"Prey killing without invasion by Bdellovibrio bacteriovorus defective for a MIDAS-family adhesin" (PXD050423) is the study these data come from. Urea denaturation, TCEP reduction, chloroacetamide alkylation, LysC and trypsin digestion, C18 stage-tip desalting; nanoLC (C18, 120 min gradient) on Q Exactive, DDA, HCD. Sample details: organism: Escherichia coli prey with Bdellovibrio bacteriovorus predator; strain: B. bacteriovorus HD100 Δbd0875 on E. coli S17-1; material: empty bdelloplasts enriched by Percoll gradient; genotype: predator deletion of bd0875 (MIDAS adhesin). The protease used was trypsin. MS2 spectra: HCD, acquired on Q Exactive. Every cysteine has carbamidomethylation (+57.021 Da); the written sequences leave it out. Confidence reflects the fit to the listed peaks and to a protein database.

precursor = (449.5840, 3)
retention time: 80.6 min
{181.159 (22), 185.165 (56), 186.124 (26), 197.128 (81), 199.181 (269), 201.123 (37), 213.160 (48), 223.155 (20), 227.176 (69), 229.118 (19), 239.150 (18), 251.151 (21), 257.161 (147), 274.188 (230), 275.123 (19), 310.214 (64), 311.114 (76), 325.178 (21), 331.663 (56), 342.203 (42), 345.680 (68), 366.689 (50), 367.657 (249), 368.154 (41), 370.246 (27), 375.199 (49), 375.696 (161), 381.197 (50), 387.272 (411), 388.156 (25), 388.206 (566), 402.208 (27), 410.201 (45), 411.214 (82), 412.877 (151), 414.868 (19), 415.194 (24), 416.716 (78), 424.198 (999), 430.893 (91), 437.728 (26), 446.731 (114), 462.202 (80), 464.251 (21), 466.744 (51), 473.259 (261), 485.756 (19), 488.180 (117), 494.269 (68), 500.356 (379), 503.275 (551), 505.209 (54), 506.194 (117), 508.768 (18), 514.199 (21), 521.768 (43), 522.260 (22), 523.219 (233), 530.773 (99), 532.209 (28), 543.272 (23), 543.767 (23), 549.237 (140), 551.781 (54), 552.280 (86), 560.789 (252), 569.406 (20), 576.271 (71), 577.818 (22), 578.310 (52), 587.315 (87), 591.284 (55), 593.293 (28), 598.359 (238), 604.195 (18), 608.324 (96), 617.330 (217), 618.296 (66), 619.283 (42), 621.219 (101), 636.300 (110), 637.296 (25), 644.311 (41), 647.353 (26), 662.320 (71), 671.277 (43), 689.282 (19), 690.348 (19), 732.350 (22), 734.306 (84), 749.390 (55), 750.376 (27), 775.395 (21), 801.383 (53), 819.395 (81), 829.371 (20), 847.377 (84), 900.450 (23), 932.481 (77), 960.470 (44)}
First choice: LLDLAAPDIIVR + a calcium ion in place of two protons (+37.947 Da) (site open) (0.90)
Observed mass: 1345.730 Da
Peaks accounted for:
a2: 199.181
b2: 227.176
y2-NH3: 257.161
y2: 274.188
b3: 342.203
y6-H2O++: 366.689
y3-NH3: 370.246
y6++: 375.696
y3: 387.272
y7-H2O++: 402.208
y7++: 411.214
y8-H2O++: 437.728
y8++: 446.731
y9-H2O++: 494.269
y4: 500.356
y9++: 503.275
y10-H2O++: 551.781
y10-NH3++: 552.280
y10++: 560.789
int. PD(+37.95)IIV: 576.271
y11-H2O++: 608.324
y11++: 617.330
y5-NH3: 636.300
y6: 750.376
b8-H2O: 829.371
a9: 932.481
b9: 960.470